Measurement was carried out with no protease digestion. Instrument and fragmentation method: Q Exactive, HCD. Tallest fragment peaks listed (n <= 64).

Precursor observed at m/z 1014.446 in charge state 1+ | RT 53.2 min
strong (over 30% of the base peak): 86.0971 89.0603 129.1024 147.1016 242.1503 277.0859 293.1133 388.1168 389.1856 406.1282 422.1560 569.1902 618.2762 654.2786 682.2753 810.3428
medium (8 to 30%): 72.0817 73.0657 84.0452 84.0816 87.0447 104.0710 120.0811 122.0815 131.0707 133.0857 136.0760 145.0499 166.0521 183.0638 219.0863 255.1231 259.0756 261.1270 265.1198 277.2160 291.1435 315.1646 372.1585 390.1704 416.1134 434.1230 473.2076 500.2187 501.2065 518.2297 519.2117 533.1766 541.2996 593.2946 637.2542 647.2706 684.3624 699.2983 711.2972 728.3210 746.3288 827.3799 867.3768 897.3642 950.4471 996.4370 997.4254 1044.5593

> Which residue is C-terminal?
V = valine.

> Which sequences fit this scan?
YEEM[Oxidation]LQSV 99%

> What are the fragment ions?
72.08: immonium V
84.05: immonium E-H2O
86.10: immonium L/I
136.08: immonium Y
265.12: a2
293.11: b2
315.16: y3-H2O
372.16: internal EM[Oxidation]L-H2O
388.12: internal EEM[Oxidation]-H2O
389.19: internal M[Oxidation]LQ
390.17: internal EM[Oxidation]L
406.13: internal EEM[Oxidation]
422.16: b3
518.23: internal EM[Oxidation]LQ
519.21: internal EEM[Oxidation]L
569.19: b4
593.29: y5
618.28: b5-CH4SO
654.28: a5
682.28: b5
810.34: b6
897.36: b7
950.45: precursor-CH4SO
996.44: precursor-H2O
997.43: precursor-NH3

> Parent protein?
Exocyst complex component 1 (EXOC1, Q9NV70), residues 238 to 245.

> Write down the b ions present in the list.
b2, b3, b4, b5, b6 and b7.

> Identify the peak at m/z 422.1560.
m/z 422.1560 is labelled b3, which refers to the first 3 residues (YEE), charge 1+.

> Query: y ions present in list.
y5.